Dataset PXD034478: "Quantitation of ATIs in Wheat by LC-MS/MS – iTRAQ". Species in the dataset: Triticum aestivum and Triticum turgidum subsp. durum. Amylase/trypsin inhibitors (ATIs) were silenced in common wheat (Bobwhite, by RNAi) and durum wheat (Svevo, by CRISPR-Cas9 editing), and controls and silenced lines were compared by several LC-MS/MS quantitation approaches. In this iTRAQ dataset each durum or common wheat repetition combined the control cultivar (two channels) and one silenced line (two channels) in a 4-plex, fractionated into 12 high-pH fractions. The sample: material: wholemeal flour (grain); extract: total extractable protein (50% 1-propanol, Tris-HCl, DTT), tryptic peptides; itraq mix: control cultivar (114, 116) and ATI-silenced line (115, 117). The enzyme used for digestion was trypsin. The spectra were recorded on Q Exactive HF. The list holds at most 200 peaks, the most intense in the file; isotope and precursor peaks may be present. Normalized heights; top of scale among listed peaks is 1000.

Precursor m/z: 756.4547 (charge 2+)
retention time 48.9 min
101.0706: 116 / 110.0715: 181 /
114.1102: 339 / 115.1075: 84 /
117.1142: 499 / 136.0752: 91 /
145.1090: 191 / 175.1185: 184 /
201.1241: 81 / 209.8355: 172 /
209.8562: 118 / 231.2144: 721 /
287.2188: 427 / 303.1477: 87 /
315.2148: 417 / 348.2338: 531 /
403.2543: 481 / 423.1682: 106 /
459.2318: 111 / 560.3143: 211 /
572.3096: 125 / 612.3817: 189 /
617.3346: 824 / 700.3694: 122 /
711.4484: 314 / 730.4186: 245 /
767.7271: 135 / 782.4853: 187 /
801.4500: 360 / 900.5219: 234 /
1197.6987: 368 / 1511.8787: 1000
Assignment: [iTRAQ4plex]-GIPSLVAIGPDGK[iTRAQ4plex], probability 99%
Mods: an iTRAQ 4-plex tag on the N-terminus and an iTRAQ 4-plex tag on K13
Molecular formula: C63[13C]6H118N16[15N]2O19
Calculated mass: 1510.8963 Da
Neutral mass: 1510.895 Da
Order taken from the database: G1-I2, P3-L5, P10-D11, G12-K13
Fragment ions: 114.1102 reporter | 115.1075 reporter | 117.1142 reporter | 145.1090 intact tag | 201.1241 int SL | 287.2188 a2 | 315.2148 b2 | 348.2338 y2 | 560.3143 y4 | 612.3817 b5 | 617.3346 y5 | 711.4484 b6 | 730.4186 y6 | 782.4853 b7 | 801.4500 y7 | 900.5219 y8 | 1197.6987 y11